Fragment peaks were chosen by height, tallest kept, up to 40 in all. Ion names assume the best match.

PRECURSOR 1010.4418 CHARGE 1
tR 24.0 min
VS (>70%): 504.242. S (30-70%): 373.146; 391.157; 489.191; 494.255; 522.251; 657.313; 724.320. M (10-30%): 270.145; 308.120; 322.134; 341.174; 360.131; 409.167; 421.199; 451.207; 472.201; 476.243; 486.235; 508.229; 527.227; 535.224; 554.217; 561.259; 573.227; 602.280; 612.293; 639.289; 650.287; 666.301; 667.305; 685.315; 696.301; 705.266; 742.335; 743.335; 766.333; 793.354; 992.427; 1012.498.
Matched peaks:
ion	m/z
y3-H2O	308.120
b3	322.134
b4-H2O	391.157
b4	409.167
internal-SIYG	421.199
y4	489.191
a5	494.255
b5-H2O	504.242
b5	522.251
y5	602.280
a6	657.313
b6-H2O	667.305
b6	685.315
b7-H2O	724.320
b7	742.335
precursor-H2O	992.427
Possible sequences:
1) AYSSIYGSY (confidence 0.99)
Mods: none
Elemental formula: C47H63N9O16
Matched intensity: 56%
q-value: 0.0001
Protein match: Cytoplasmic FMR1-interacting protein 1 (CYFIP1, Q7L576)
Neutral mass: 1009.435 Da
Residues whose order the peaks leave open: A1-S3, S8-Y9

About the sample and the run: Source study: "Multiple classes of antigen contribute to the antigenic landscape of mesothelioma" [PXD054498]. Sampled organism(s): Homo sapiens. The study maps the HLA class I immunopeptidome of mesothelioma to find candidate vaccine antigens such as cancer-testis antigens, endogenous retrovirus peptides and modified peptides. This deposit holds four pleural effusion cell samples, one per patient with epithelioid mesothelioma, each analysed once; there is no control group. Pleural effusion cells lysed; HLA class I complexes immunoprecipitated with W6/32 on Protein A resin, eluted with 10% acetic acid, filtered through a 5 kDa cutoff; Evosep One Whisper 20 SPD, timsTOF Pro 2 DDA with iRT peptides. Sample conditions: material: pleural effusion cells; clinical group: epithelioid malignant pleural mesothelioma; extract: HLA class I peptides (W6/32 immunoprecipitation). These are peptides measured without any protease digest. Spectra were acquired on Bruker Daltonics timsTOF series.